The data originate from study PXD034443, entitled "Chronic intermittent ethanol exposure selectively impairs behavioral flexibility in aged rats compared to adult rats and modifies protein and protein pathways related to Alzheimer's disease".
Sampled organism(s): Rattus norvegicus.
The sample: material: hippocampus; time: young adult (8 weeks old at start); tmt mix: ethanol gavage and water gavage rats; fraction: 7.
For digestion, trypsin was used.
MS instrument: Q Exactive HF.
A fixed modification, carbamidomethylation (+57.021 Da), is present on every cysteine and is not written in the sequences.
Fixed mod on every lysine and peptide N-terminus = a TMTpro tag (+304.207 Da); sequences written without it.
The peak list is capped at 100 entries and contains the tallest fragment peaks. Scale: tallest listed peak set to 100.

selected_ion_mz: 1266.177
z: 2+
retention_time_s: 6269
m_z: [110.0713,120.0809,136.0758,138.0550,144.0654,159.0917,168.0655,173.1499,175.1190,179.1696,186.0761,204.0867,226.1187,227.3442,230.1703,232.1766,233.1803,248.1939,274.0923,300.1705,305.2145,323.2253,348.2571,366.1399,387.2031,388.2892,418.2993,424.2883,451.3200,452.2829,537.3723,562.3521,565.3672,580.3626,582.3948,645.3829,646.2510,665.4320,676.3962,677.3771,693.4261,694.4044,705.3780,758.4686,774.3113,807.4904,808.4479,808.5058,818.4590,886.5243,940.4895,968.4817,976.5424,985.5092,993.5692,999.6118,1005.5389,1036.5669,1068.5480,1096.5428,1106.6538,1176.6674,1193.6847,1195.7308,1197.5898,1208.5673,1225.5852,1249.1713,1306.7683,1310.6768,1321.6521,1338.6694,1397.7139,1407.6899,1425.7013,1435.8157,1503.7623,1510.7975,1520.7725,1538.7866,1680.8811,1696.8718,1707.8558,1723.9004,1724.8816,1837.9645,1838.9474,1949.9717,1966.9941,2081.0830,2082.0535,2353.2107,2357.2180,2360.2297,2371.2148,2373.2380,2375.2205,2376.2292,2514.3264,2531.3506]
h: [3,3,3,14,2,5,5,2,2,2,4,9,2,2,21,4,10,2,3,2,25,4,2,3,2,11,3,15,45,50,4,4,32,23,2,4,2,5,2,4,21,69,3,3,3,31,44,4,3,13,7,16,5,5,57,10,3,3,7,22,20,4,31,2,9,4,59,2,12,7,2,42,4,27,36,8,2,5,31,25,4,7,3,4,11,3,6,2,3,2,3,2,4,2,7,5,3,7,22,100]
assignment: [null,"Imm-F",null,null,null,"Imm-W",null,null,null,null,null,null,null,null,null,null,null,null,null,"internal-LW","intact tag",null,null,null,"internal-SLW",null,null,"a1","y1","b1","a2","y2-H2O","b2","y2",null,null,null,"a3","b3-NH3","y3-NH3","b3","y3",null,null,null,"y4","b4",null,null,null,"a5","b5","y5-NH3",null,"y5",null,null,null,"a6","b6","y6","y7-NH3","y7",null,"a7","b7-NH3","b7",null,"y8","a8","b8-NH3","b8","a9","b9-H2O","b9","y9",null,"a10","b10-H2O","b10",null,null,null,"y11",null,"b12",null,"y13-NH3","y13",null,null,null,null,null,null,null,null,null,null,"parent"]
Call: FLQDCQELSLWINEK
Assignment confidence: 99%
Modifications: only the fixed ones | Molecular formula: C102[13C]14H181N23[15N]4O33S | Calculated monoisotopic mass: 2530.3387 Da | Intensity explained: 78% | Bond coverage: 14 of 14 | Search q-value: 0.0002 | Stretches of unproven order: none